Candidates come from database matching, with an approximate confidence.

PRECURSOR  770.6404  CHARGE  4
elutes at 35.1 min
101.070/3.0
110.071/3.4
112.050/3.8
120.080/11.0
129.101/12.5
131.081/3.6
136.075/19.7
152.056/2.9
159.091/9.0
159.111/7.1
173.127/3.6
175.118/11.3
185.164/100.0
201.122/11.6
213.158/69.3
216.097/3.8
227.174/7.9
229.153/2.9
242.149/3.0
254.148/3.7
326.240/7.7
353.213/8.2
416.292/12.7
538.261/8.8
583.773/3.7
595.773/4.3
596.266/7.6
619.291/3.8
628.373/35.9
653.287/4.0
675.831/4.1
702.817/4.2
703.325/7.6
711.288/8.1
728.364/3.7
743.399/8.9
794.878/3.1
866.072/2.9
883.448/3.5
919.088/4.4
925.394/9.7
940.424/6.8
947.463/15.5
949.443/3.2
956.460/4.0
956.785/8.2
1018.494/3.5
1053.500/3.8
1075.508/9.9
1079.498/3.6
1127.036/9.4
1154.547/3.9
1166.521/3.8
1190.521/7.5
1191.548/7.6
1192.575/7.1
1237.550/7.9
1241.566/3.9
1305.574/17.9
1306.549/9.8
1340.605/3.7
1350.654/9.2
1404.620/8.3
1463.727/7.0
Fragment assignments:
y1 +R	175.118
y3 +KL	416.292
y5 +PD	628.373
y6 +D	743.399
y8 +GM[Oxidation]	947.463
y9 +A	1018.494
y10 +G	1075.508
y10^2+	538.261
y11 +D	1190.521
y11^2+	595.773
y12 +D	1305.574
y12^2+	653.287
y13 +V	1404.620
y13^2+	702.817
y15^2+ +AI	794.878
y24^3+	866.072
y27^3+ +LSA	956.460
b2 +VI	213.158
b3 +L	326.240
y12-CH4SO	1241.566
a2	185.164
internal-LS-CO	173.127
internal-LS	201.122
internal-SQ	216.097
internal-IL	227.174
internal-IQ	242.149
immonium Q	101.070
immonium H	110.071
Proposed peptides:
#1 VILSASQEGDHIQLAIVDDGAGM[Oxidation]DPDKLR, probability 99%
PTMs: oxidation on M23 | Molecular formula: C130H215N37O47S | Monoisotopic mass: 3078.5292 Da | Error: +1.1 ppm | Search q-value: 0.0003 | Taxon: Vibrio cholerae

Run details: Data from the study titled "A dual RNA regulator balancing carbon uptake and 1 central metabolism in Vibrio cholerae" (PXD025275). Source species: Vibrio cholerae O1 biovar El Tor str. N16961. Protein digestion was performed with trypsin. Acquisition: HCD on Q Exactive Plus.